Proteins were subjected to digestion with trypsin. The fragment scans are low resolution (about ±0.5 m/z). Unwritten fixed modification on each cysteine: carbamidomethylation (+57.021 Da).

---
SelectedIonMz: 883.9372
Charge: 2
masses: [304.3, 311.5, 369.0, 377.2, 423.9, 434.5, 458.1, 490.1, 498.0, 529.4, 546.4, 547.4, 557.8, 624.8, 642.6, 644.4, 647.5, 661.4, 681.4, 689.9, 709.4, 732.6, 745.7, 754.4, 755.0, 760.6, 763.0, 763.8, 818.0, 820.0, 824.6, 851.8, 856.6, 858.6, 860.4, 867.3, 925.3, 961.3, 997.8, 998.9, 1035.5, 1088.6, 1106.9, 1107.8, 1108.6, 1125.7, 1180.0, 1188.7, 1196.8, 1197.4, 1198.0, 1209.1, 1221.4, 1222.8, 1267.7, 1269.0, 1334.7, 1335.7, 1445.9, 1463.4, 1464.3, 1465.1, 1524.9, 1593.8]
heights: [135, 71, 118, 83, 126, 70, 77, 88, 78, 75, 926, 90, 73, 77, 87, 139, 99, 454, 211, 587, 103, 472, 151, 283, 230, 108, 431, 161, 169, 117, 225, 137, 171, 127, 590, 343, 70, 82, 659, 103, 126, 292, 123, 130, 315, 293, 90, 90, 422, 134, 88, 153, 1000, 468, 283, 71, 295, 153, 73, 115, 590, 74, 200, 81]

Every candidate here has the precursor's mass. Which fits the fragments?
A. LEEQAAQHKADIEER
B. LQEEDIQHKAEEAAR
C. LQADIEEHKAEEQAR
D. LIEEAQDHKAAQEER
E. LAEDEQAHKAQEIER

LEEQAAQHKADIEER (A). b and y ions that find a matching peak: 17 for A, 4 for B, 1 for C, 4 for D and 8 for E.

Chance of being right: 99%
Fragment ions:
- 304.3: y2
- 546.4: y4
- 661.4: y5
- 732.6: y6
- 860.4: y7
- 997.8: y8
- 1125.7: y9
- 1196.8: y10
- 1267.7: y11
- 1524.9: y13
- 763.0: y13(2+)
- 642.6: b6
- 1035.5: b9
- 1106.9: b10
- 1334.7: b12
- 529.4: y4-NH3
- 644.4: y5-NH3
- 1088.6: b10-H2O
- 1445.9: b13-H2O
- 547.4: y4 13C
- 998.9: y8 13C
- 1335.7: b12 13C